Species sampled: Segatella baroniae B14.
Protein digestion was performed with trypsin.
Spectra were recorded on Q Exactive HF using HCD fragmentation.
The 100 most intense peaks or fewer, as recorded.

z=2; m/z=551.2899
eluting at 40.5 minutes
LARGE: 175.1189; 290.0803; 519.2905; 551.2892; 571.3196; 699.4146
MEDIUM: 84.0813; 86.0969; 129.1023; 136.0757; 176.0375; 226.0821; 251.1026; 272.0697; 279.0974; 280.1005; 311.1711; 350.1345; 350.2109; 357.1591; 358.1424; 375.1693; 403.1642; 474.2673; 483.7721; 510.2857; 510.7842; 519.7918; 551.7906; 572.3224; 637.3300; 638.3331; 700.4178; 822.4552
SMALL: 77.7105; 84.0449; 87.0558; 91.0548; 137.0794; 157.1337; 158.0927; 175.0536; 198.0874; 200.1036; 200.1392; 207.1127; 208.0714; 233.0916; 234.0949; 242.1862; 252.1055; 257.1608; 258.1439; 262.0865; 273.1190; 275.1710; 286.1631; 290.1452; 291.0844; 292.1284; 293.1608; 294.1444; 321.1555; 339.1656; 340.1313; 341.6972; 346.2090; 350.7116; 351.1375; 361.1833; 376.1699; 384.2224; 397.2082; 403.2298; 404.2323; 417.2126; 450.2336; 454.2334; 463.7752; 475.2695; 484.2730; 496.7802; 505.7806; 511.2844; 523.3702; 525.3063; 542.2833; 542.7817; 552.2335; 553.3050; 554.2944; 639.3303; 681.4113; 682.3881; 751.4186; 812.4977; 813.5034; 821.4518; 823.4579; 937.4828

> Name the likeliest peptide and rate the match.
[Formyl]-M[Oxidation]NIKPLADR - highly likely

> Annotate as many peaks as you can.
84.0813 (immonium K-NH3), 86.0969 (immonium L/I), 87.0558 (immonium N), 158.0927 (y1-NH3), 175.1189 (y1), 176.0375 (b1), 226.0821 (b2-CH4SO), 242.1862 (IK internal), 262.0865 (a2), 272.0697 (b2-H2O), 273.1190 (y2-NH3), 286.1631 (y5^2), 290.0803 (b2), 290.1452 (y2), 291.0844 (b2 isotope), 339.1656 (b3-CH4SO), 341.6972 (y6-NH3^2), 350.2109 (y6^2), 350.7116 (y6^2 isotope), 361.1833 (y3), 375.1693 (a3), 376.1699 (a3 isotope), 397.2082 (PLAD internal), 403.1642 (b3), 463.7752 (y8^2), 474.2673 (y4), 475.2695 (y4 isotope), 519.2905 (precursor-CH4SO^2), 519.7918 (precursor-CH4SO^2 isotope), 542.2833 (precursor-H2O^2), 542.7817 (precursor-H2O^2 isotope), 551.2892 (precursor^2), 551.7906 (precursor^2 isotope), 553.3050 (y5-H2O), 554.2944 (y5-NH3), 571.3196 (y5), 572.3224 (y5 isotope), 682.3881 (y6-NH3), 699.4146 (y6), 700.4178 (y6 isotope), 812.4977 (y7), 813.5034 (y7 isotope)

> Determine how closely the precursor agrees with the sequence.
Expected m/z 551.2897; deviation +0.4 ppm.

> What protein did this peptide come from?
Co-chaperonin GroES (groS, D8DZI5), residues 1 to 9.